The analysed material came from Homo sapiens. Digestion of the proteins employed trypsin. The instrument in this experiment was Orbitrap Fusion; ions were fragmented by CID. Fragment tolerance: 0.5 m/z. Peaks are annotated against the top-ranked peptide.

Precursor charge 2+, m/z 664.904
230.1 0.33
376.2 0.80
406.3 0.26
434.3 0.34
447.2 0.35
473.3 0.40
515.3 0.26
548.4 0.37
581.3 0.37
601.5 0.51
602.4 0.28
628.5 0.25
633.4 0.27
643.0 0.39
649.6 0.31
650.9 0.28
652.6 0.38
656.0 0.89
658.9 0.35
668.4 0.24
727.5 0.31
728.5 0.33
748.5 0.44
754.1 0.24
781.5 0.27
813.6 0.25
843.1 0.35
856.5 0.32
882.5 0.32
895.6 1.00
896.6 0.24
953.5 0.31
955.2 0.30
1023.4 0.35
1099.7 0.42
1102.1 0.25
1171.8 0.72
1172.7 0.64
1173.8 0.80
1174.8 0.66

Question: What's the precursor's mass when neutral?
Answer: (m/z − 1.00728) × 2 = 1327.793 Da.

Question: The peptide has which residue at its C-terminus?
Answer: Lysine, written K.

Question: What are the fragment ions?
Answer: y1 +K(+229.16) 376.2 | y2 +A 447.2 | y3 +T 548.4 | y5 +SL 748.5 | y6 +F 895.6 | b2 +(+229.16)-GF 434.3 | b3 +F 581.3 | b4 +S 668.4 | b5 +L 781.5 | b6 +T 882.5 | b7 +A 953.5 | a2 406.3 | parent-18(2+) 656.0 | y6 iso1 896.6

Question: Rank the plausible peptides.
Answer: (+229.16)-GFFSLTAK(+229.16)
Confidence in the match: near certain, 99%

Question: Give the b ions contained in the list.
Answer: b2, b3, b4, b5, b6 and b7.